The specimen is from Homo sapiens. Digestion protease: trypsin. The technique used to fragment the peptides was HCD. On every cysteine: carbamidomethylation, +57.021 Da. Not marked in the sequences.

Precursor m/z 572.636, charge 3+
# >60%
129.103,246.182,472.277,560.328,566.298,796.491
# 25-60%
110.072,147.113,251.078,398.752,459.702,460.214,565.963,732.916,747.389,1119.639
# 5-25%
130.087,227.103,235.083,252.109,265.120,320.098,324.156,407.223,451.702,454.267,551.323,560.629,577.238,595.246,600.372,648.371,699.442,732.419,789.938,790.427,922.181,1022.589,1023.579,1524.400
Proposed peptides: {"HNSEKPPEPVKPEVK isolated at M+1": "good, 85%"}
Modified residues: none
Formula: C76H123N21O24
Theoretical neutral mass: 1713.9050 Da
Explained intensity: 64%
Bond coverage: 9 of 14
Measured neutral mass: 1714.886 Da (M+1 peak)
Order taken from the database: H1-N2, S3-K5, P7-E8, P12-E13
Peaks accounted for: 147.113 is y1 +K | 246.182 is y2 +V | 472.277 is y4 +PE | 600.372 is y5 +K | 699.442 is y6 +V | 796.491 is y7 +P | 398.752 is y7²⁺ | 1022.589 is y9 +PE | 1119.639 is y10 +P | 560.328 is y10²⁺ | 252.109 is b2 +HN | 460.214 is b8²⁺ | 129.103 is y1-H2O | 130.087 is y1-NH3 | 454.267 is y4-H2O | 551.323 is y10-H2O²⁺ | 235.083 is b2-NH3 | 451.702 is b8-NH3²⁺ | 227.103 is int(PE) | 324.156 is int(PPE) | 648.371 is int(PPEPVK) | 110.072 is imm H